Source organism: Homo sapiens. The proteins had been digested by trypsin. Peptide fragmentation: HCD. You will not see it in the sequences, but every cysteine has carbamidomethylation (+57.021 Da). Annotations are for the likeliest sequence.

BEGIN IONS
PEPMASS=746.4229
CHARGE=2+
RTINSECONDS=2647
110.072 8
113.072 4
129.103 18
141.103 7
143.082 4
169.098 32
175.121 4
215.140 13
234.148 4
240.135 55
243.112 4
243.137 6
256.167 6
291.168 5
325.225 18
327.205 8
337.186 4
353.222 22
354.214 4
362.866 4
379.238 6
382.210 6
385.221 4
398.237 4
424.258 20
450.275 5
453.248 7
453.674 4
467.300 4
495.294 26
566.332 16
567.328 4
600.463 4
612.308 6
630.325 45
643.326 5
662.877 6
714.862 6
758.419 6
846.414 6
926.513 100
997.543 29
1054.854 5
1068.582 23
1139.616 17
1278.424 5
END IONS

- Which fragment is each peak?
  234.148 is y2 +SK, 291.168 is y3 +G, 630.325 is y8, 758.419 is y9 +K, 926.513 is y11 +PA, 997.543 is y12 +A, 1068.582 is y13 +A, 1139.616 is y14 +A, 169.098 is b2 +PA, 240.135 is b3 +A, 353.222 is b4 +L, 424.258 is b5 +A, 495.294 is b6 +A, 566.332 is b7 +A, 129.103 is y1-H2O, 612.308 is y8-H2O, 141.103 is a2, 325.225 is a4, 467.300 is a6, 143.082 is int(AA), 243.112 is int(GGAG), 256.167 is int(AAL), 327.205 is int(AALA), 354.214 is int(AKPG)

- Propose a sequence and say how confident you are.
  #1 PAALAAAPAKPGGAGGSK	very high, 99%

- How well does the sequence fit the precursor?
  Against the calculated m/z of 746.4175, the error is +7.2 ppm.

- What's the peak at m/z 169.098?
  At m/z 169.098: b2, corresponding to the first 2 residues (PA), charge 1+.

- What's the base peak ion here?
  The identity of the m/z 926.513 peak is y11: the last 11 residues (PAKPGGAGGSK), charge 1+.

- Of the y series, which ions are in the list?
  y2, y3, y8, y9, y11, y12, y13 and y14.